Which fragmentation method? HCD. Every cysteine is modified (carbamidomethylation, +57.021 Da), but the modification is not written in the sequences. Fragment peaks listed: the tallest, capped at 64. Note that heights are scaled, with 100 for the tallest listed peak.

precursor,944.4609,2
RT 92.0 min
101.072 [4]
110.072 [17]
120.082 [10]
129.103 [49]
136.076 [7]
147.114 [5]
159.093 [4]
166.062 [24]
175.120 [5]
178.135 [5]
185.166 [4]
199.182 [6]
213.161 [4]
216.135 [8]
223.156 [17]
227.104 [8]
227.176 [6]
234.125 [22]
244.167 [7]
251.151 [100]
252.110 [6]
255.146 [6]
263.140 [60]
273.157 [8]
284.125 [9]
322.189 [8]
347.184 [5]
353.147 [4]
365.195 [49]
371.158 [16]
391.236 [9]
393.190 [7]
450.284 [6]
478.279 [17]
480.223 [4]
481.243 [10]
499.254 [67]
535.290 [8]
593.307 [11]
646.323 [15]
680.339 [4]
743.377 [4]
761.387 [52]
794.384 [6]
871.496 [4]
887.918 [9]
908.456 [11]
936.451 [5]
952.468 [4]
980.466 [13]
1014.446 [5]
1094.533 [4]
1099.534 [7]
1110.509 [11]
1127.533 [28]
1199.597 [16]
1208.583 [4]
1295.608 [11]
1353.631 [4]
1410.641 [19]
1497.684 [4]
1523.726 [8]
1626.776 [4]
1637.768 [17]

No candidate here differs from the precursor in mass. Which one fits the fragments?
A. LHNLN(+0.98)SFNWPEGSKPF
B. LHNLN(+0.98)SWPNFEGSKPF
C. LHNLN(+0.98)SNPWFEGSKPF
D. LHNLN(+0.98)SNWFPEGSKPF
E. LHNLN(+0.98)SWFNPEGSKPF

(D)

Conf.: 0.99
Annotated peaks:
y(2)+: 263.140
y(3)+: 391.236
y(5)+: 535.290
y(7)+: 761.387
y(8)+: 908.456
y(9)+: 1094.533
y(10)+: 1208.583
y(11)+: 1295.608
y(13)+: 1523.726
y(14)+: 1637.768
y(15)++: 887.918
b(2)+: 251.151
b(3)+: 365.195
b(4)+: 478.279
b(5)+: 593.307
b(6)+: 680.339
b(7)+: 794.384
b(8)+: 980.466
b(9)+: 1127.533
b(11)+: 1353.631
b(12)+: 1410.641
b(13)+: 1497.684
y(6)-H2O+: 646.323
y(7)-H2O+: 743.377
b(3)-H2O+: 347.184
b(9)-NH3+: 1110.509
a(2)+: 223.156
a(4)+: 450.284
a(8)+: 952.468
a(9)+: 1099.534
int(SK): 216.135
int(PE): 227.104
int(HN): 252.110
int(GSK-H2O): 255.146
int(GSK): 273.157
int(PEG): 284.125
int(PEGS): 371.158
int(HNLN(+0.98)): 480.223
int(PEGSK): 499.254
imm(H): 110.072
imm(F): 120.082
imm(W): 159.093